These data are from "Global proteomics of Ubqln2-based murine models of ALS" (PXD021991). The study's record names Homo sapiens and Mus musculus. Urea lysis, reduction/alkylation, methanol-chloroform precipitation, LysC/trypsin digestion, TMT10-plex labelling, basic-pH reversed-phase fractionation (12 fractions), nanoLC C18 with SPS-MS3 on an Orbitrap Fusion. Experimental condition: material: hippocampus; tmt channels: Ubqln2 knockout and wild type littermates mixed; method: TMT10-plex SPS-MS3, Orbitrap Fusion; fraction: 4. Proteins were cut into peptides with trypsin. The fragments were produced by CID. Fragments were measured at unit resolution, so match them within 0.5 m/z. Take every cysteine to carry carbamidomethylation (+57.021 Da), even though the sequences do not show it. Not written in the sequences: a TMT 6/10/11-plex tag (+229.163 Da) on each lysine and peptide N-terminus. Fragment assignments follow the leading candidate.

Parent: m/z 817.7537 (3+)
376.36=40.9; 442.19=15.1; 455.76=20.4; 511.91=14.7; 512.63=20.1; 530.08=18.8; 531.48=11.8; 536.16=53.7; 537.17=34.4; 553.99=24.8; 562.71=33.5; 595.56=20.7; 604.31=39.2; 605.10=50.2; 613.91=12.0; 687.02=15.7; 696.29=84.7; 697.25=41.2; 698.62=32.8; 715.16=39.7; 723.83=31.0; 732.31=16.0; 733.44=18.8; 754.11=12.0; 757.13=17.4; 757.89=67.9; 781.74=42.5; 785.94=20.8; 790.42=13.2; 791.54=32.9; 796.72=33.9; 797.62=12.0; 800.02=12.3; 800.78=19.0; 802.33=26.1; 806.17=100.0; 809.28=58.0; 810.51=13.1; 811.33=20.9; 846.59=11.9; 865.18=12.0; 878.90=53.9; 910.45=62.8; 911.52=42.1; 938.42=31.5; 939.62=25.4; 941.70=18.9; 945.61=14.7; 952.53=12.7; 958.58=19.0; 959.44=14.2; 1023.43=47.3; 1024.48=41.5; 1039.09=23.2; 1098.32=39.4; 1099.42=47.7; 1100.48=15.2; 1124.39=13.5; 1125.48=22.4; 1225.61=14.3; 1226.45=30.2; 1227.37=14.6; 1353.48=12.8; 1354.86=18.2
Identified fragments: 376.36 = y1+; 536.16 = y2+; 696.29 = y3+; 809.28 = y4+; 938.42 = y5+; 1098.32 = y6+; 1226.45 = y7+; 715.16 = y9++; 530.08 = b3+; 811.33 = b6+; 910.45 = b7+; 1023.43 = b8+; 512.63 = b8++; 1124.39 = b9+; 562.71 = b9++; 1225.61 = b10+; 757.89 = b12++; 878.90 = b14++; 958.58 = b15++; 952.53 = y14-H2O++; 442.19 = b2-NH3+; 553.99 = b9-H2O++; 604.31 = b10-H2O++; 697.25 = y3+ 13C; 911.52 = b7+ 13C; 1227.37 = y7+ 13C
Possible identities:
#1 NDAPALVITTQCEICCK, 99%
Mods: only the fixed ones
Calculated monoisotopic mass: 2450.2373 Da
Protein match: Intermembrane lipid transfer protein VPS13A (Vps13a, Q5H8C4)
Protein positions: 1565-1581
Species: Mus musculus
Observed mass: 2450.239 Da
Order not shown by the fragments: N1-A3, P4-L6